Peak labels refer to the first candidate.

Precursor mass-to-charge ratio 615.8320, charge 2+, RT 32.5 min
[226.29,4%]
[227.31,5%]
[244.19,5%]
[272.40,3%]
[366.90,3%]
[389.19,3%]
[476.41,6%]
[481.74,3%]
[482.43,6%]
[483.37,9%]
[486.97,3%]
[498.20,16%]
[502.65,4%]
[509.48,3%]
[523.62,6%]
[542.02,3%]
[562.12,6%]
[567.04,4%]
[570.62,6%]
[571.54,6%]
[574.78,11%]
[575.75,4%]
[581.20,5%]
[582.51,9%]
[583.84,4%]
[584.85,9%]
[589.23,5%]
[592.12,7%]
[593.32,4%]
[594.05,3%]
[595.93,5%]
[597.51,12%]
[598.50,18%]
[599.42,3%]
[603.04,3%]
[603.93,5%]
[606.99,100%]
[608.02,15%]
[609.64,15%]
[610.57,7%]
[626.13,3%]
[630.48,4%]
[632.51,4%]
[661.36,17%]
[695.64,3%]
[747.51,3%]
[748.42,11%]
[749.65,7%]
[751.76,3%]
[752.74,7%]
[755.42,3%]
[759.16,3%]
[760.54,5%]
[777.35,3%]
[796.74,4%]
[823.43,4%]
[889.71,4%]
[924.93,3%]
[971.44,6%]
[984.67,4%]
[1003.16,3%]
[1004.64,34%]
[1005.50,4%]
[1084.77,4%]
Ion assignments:
  476.41 y4
  661.36 y6 +NA
  760.54 y7 +V
  889.71 y8 +E
  1004.64 y9 +D
  227.31 b2 +LL
  570.62 b5 +DEV
  755.42 b7 +NA
  971.44 b9 +SE
  1084.77 b10 +L
  606.99 parent-H2O++
  1005.50 y9 isotope
Match: LLDEVNASELK
Certainty: confident
Chemical formula: C53H91N13O20; Mass error: -0.7 ppm; Intensity explained: 39%; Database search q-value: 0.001; Neutral mass: 1229.649 Da

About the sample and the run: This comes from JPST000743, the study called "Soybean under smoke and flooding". Recorded for this sample: organism: Glycine max. The protein sample was treated with trypsin for digestion. Measurements were performed with LTQ Orbitrap as the instrument. Low-resolution MS/MS; allow 0.5 m/z on fragment masses.